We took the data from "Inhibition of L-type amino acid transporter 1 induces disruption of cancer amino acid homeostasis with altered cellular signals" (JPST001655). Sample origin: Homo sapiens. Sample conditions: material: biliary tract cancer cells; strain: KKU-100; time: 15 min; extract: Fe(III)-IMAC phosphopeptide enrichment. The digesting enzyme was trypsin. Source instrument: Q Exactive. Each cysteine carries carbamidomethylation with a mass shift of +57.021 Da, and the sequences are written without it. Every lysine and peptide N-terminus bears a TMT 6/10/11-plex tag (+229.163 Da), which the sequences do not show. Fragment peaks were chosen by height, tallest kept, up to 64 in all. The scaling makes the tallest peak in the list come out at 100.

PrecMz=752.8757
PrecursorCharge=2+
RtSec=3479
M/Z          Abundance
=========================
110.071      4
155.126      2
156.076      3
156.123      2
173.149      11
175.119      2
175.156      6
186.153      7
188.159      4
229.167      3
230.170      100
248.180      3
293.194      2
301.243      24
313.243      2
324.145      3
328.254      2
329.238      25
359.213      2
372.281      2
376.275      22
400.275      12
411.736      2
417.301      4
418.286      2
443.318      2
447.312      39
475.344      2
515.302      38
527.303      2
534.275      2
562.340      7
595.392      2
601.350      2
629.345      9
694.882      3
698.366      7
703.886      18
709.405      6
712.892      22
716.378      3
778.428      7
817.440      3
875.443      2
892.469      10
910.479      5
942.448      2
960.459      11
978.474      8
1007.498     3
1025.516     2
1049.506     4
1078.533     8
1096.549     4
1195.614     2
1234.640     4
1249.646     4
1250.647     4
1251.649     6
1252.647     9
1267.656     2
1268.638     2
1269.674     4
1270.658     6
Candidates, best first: {"VADNS(+79.97)FDAK": "99%"}
Modifications: phosphorylation on S5
Elemental formula: C57[13C]8H104N13[15N]2O23P
Monoisotopic mass: 1503.7376 Da
Explained intensity: 67%
Protein: Nucleolar and coiled-body phosphoprotein 1 (NOLC1, Q14978)
Location: 639-647
Measured neutral mass: 1503.737 Da
What each peak is:
230.170: cleaved tag
447.312: y_2
515.302: b_3
329.238: b_1
301.243: a_1
376.275: y_1
703.886: precursor-H3PO4++
400.275: b_2
960.459: b_7-H3PO4
892.469: y_6-H3PO4
629.345: b_4
1078.533: y_8-H3PO4
562.340: y_3
698.366: b_5-H3PO4
778.428: y_5-H3PO4
709.405: y_4
1007.498: y_7-H3PO4
372.281: a_2
601.350: a_4